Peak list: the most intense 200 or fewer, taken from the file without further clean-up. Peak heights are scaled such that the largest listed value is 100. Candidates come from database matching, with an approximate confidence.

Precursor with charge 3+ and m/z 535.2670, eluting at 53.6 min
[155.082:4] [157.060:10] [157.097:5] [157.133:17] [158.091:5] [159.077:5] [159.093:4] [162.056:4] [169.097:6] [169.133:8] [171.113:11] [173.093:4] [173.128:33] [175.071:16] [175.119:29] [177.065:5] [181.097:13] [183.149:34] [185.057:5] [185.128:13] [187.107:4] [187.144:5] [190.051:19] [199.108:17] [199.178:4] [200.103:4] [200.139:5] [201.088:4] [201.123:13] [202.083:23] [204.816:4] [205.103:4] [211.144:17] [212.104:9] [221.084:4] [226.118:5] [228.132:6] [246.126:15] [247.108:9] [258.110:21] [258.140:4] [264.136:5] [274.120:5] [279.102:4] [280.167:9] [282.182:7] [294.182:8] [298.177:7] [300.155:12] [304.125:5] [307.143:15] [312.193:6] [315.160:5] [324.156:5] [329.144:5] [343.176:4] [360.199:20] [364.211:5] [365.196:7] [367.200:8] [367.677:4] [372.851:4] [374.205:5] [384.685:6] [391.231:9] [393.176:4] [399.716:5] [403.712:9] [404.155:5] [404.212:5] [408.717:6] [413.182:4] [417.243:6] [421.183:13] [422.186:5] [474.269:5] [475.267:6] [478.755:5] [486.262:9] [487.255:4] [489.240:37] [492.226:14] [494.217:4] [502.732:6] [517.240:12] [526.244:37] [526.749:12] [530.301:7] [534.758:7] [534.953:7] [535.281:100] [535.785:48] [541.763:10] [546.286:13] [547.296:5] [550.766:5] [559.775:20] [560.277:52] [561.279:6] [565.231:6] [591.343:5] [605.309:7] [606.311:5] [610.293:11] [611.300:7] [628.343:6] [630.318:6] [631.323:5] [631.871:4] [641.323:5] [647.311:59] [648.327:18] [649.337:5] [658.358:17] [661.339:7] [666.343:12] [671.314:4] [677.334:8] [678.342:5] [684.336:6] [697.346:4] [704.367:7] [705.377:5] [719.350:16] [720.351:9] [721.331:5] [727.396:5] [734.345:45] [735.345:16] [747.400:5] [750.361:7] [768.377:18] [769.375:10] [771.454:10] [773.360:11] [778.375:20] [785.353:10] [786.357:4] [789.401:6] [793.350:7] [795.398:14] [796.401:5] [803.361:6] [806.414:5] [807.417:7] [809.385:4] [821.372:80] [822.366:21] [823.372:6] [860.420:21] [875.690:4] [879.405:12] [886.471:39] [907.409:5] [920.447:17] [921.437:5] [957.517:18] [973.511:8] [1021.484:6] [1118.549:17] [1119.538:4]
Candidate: SSTPLPTVSSSAENAR, probability 0.99
Modifications: none
Calculated mass: 1602.7849 Da
Mass error: -3.6 ppm
Share of listed intensity explained: 30%
Observed mass: 1602.779 Da
Identified fragments: y1 at 175.119; y3 at 360.199; y4 at 489.240; y5 at 560.277; y6 at 647.311; y6++ at 324.156; y7 at 734.345; y7++ at 367.677; y8 at 821.372; y9 at 920.447; y10 at 1021.484; y11 at 1118.549; y11++ at 559.775; b2 at 175.071; b5 at 486.262; y1-NH3 at 158.091; y3-NH3 at 343.176; y8-H2O at 803.361; y10-NH3++ at 502.732; y11-H2O++ at 550.766; y15-NH3++ at 750.361; b2-H2O at 157.060; b3-H2O at 258.110; b7-H2O at 666.343; internal-PTV-H2O at 280.167; internal-TPL-H2O at 294.182; internal-PTV at 298.177; internal-TPL at 312.193; y5 isotope at 561.279; y7 isotope at 735.345

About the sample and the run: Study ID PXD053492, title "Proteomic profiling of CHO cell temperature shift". Sample from Cricetulus griseus. Conditions of this sample: strain: CHO-K1 (monoclonal antibody producing); material: cells; medium: SFM-II; treatment: 37 °C (no shift). For digestion, trypsin was used. MS2 spectra: HCD, acquired on Orbitrap Eclipse.